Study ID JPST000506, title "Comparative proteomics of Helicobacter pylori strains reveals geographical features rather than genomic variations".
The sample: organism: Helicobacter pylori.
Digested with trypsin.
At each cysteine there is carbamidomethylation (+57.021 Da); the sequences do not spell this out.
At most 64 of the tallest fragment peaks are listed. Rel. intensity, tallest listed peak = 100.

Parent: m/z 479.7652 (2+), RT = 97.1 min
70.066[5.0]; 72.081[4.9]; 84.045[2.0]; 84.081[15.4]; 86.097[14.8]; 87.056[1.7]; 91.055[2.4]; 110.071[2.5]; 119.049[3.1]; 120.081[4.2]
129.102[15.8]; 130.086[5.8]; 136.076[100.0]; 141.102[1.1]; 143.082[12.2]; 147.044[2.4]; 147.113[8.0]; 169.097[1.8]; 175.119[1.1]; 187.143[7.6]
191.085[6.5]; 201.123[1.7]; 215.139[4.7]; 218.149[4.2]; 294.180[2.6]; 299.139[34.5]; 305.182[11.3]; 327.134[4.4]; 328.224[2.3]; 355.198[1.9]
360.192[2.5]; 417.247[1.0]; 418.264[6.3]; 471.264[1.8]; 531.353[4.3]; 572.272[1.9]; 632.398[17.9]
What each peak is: 147.113 (y1 +K); 218.149 (y2 +A); 305.182 (y3 +S); 418.264 (y4 +L); 531.353 (y5 +L); 632.398 (y6 +T); 327.134 (b2 +YY); 129.102 (y1-H2O); 130.086 (y1-NH3); 201.123 (y2-NH3); 299.139 (a2); 187.143 (int(TL-CO)); 215.139 (int(TL)); 328.224 (int(TLL)); 84.081 (immonium K-NH3); 86.097 (immonium L/I); 136.076 (immonium Y)
Best match: YYTLLSAK - confident, 99%
PTMs: none
Elemental formula: C46H71N9O13
Error: -1.3 ppm
Matched intensity: 81%
Backbone bonds with an ion: 6 of 7
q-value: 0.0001
Order not shown by the fragments: none